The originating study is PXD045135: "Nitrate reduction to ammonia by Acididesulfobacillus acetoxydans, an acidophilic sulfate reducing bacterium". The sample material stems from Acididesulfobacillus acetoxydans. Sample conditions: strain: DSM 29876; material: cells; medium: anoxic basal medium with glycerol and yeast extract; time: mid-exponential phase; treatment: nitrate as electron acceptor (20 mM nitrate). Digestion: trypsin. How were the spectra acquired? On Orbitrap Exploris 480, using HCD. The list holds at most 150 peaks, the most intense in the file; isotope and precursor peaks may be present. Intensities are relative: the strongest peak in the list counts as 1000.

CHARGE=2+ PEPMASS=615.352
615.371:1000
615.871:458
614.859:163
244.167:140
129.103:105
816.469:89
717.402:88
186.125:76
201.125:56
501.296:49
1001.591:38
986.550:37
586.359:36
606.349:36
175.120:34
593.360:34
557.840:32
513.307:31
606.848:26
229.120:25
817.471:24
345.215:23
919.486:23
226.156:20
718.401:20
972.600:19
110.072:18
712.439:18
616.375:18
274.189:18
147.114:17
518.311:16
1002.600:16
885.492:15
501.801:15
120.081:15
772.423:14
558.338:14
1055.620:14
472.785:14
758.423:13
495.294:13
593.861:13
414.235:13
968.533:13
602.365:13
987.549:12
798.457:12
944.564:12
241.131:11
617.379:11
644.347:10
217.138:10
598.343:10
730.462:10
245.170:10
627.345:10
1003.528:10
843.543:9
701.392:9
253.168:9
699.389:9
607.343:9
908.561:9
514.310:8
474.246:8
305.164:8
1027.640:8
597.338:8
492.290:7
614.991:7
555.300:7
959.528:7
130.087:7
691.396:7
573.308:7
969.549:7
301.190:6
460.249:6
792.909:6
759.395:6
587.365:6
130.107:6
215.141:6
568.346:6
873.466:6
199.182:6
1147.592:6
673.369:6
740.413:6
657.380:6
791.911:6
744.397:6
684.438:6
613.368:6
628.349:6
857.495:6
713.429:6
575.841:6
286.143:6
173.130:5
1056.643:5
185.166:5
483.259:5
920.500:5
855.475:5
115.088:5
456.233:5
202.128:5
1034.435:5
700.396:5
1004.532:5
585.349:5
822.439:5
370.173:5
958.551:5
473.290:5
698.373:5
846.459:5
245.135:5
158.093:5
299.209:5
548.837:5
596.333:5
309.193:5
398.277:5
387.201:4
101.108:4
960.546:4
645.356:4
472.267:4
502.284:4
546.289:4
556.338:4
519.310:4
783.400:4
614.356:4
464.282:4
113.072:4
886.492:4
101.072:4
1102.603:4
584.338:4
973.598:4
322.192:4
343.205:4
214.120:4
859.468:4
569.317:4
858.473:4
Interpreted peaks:
ion	m/z
y1 +K	147.114
y2 +P	244.167
y3 +T	345.215
y6 +GAL	586.359
y7 +M	717.402
y8 +V	816.469
y9 +K	944.564
y9²⁺	472.785
y10 +G	1001.591
y10²⁺	501.296
y11²⁺ +L	557.840
b2 +DL	229.120
b3 +G	286.143
b4 +K	414.235
b5 +V	513.307
b6 +M	644.347
b9 +GAL	885.492
y1-H2O	129.103
y1-NH3	130.087
y2-H2O	226.156
y6-H2O	568.346
y7-H2O	699.389
y8-H2O	798.457
y10-H2O²⁺	492.290
y11-H2O²⁺	548.837
b5-H2O	495.294
b10-H2O	968.533
a2	201.125
a9	857.495
precursor-H2O²⁺	606.349
internal GK	186.125
internal LT	215.141
internal LGK	299.209
internal LGKV	398.277
Imm-K	101.108
y1-H2O+i	130.107
a2+i	202.128
y2+i	245.170
y9²⁺+i	473.290
y10²⁺+i	501.801
b5+i	514.310
y11²⁺+i	558.338
y6+i	587.365
precursor-H2O²⁺+i	606.848
b6+i	645.356
y7-H2O+i	700.396
y7+i	718.401
y8+i	817.471
b9+i	886.492
y10+i	1002.600
Top hit: DLGKVMGALTPK [0.99]
Molecular formula: C54H96N14O16S
Intensity explained: 33%
Backbone bonds with an ion: 9 of 11
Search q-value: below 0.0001
From protein: Aspartyl/glutamyl-tRNA amidotransferase subunit B-related protein (DEACI_1271, A0A8S0Y0U8)
Observed mass: 1228.689 Da